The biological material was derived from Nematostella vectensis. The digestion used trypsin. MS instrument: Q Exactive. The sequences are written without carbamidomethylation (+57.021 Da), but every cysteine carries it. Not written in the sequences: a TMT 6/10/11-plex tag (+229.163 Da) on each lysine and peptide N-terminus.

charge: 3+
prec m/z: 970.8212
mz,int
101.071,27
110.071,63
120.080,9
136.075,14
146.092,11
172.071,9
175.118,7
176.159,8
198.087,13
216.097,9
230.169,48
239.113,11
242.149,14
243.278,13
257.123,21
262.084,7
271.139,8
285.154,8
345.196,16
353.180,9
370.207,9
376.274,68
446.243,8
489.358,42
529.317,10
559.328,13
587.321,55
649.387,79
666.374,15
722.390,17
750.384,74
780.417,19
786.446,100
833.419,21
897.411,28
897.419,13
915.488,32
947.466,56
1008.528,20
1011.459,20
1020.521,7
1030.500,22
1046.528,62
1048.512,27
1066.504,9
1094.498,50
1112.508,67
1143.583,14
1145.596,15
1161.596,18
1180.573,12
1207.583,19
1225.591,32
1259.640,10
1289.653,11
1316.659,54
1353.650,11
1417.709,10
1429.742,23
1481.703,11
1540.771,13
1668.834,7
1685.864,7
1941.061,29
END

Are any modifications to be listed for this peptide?
The answer is yes: oxidation on M5.

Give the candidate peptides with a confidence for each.
DEIYM[+15.9949]NTIQQLGNVMEHCIK - 99%

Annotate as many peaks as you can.
101.071 -> imm Q | 110.071 -> imm H | 136.075 -> imm Y | 172.071 -> internal GN | 198.087 -> internal NT-H2O | 216.097 -> internal NT | 230.169 -> intact tag | 242.149 -> internal IQ | 257.123 -> internal QQ | 262.084 -> internal M[+15.9949]N | 271.139 -> internal GNV | 285.154 -> internal LGN | 345.196 -> b1 | 370.207 -> internal IQQ | 376.274 -> y1 | 446.243 -> a2 | 489.358 -> y2 | 559.328 -> a3 | 587.321 -> b3 | 649.387 -> y3 | 722.390 -> a4 | 750.384 -> b4 | 786.446 -> y4 | 833.419 -> b5-CH4SO | 897.419 -> b5 | 915.488 -> y5 | 947.466 -> b6-CH4SO | 1011.459 -> b6 | 1046.528 -> y6 | 1048.512 -> b7-CH4SO | 1094.498 -> b7-H2O | 1112.508 -> b7 | 1145.596 -> y7 | 1161.596 -> b8-CH4SO | 1207.583 -> b8-H2O | 1225.591 -> b8 | 1259.640 -> y8 | 1289.653 -> b9-CH4SO | 1316.659 -> y9 | 1353.650 -> b9 | 1417.709 -> b10-CH4SO | 1429.742 -> y10 | 1481.703 -> b10 | 1540.771 -> y11-NH3 | 1668.834 -> y12-NH3 | 1685.864 -> y12

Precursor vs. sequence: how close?
Calculated m/z 970.8236 implies an error of -2.5 ppm.

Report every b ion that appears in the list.
b1, b3, b4, b5, b6, b7, b8, b9 and b10.

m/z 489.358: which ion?
The signal at m/z 489.358 is annotated y2: the last 2 residues (IK), charge 1+.